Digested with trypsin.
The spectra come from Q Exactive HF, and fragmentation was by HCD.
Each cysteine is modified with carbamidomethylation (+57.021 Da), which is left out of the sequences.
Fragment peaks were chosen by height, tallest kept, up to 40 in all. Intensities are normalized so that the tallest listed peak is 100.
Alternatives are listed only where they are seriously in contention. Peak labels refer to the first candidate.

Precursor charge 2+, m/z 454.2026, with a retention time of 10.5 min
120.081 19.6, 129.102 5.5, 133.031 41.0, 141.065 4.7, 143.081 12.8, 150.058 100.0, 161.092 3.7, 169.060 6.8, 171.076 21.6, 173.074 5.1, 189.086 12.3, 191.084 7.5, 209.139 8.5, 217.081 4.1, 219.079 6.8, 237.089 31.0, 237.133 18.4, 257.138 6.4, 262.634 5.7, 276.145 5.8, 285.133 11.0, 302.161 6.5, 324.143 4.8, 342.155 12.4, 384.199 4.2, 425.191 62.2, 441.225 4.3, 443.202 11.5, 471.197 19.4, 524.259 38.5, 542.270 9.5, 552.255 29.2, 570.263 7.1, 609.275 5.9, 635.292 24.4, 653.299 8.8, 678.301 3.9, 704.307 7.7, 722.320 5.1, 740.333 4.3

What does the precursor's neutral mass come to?
Applying (m/z − 1.00728) × 2 yields 906.391 Da.

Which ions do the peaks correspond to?
m/z 120.08: imm F
m/z 150.06: y1
m/z 169.06: b2-H2O
m/z 219.08: y2-H2O
m/z 237.09: y2
m/z 342.16: internal-GFH
m/z 441.23: internal-GFHV
m/z 443.20: a4
m/z 471.20: b4
m/z 542.27: a5
m/z 552.26: b5-H2O
m/z 570.26: b5
m/z 653.30: b6-H2O
m/z 740.33: b7-H2O

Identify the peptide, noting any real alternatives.
EGFHVTSM (high)

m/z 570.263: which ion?
The signal at m/z 570.263 corresponds to b5, namely the first 5 residues (EGFHV), charge 1+.